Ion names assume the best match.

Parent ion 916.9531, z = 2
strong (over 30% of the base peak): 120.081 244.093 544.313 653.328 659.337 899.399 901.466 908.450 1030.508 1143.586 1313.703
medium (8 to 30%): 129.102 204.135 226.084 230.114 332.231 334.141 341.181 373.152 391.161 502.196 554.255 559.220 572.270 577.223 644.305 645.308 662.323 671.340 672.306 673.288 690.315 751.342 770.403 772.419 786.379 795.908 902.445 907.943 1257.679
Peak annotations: 204.14 is y2; 332.23 is y3; 544.31 is y5; 659.34 is y6; 772.42 is y7; 901.47 is y8; 1030.51 is y9; 1143.59 is y10; 1313.70 is y12; 244.09 is b2; 391.16 is b3; 577.22 is b5; 690.32 is b6; 129.10 is y1-H2O; 226.08 is b2-H2O; 373.15 is b3-H2O; 502.20 is b4-H2O; 559.22 is b5-H2O; 672.31 is b6-H2O; 673.29 is b6-NH3; 786.38 is b7-NH3; 907.94 is precursor-H2O 2+; 908.45 is precursor-NH3 2+; 334.14 is FEG internal; 341.18 is PDK internal; 120.08 is imm F
Proposed peptide: ENFEGIIEEIDPDKGK
Posterior probability: 0.99
Molecular formula: C80H125N19O30
Monoisotopic mass: 1831.8840 Da
Mass error: +4.2 ppm
Intensity explained: 72%
Bonds covered: 12 of 15
Observed mass: 1831.892 Da
Peptide ends: one end was not made by the enzyme
Residues whose order the peaks leave open: E1-N2, P12-D13, G15-K16

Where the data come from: Label-free proteomics of sulfate-reducing bacteria grown on different alcohols as electron donors, with lactate as a non-alcohol control, to identify the alcohol dehydrogenases and aldehyde oxidoreductases used. Desulfofundulus kuznetsovii TPOSR was grown on methanol, ethanol, propanediols, butanol, pentanol and heptanol, with and without cobalt and vitamin B12. Desulfofundulus australicum and Solidesulfovibrio carbinolicus were grown on methanol, ethanol and lactate, in biological triplicates. The sample: organism: Desulfofundulus kuznetsovii; strain: TPOSR; material: cells; genotype: wild type; treatment: electron donor: butanol; dose: 5 mM; medium: sulfate basal medium with cobalt and vitamin B12; time: mid-exponential phase; setting: 55 °C. Enzymatic digestion was performed using trypsin. Peptides were fragmented with HCD and the spectra were recorded on Orbitrap Exploris 480.